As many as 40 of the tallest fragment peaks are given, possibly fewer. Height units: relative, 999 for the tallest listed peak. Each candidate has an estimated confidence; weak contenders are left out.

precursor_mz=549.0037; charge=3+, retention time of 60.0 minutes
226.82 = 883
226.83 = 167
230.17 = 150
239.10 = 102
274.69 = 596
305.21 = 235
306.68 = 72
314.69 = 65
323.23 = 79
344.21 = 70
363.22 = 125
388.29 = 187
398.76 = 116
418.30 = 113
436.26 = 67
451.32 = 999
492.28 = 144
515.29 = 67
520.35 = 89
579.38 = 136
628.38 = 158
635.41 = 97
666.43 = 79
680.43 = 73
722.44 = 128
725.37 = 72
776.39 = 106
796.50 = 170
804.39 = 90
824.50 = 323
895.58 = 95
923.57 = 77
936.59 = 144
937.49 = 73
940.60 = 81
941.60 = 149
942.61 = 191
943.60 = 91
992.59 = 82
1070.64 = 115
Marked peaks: 274.69 y(2)++; 305.21 tag ion; 363.22 b(7)++; 451.32 y(1)+; 515.29 b(5)+; 628.38 b(6)+; 635.41 y(3)+; 722.44 y(4)+; 796.50 a(8)+; 824.50 b(8)+; 895.58 a(9)+; 923.57 b(9)+; 992.59 b(10)-H2O+
Proposed sequence: SASIRIPVVSSPK[+304.2071] (confidence 0.99)
Mods: a TMTpro tag on K13
Calculated monoisotopic mass: 1643.9895 Da
Precursor error: -0.1 ppm
Matched intensity: 46%
Bond coverage: 8 of 12
Neutral mass: 1643.989 Da
Residues whose order the peaks leave open: S1-R5

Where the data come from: Peptides were produced with trypsin as the protease. Mass spectrometer: Orbitrap Fusion Lumos.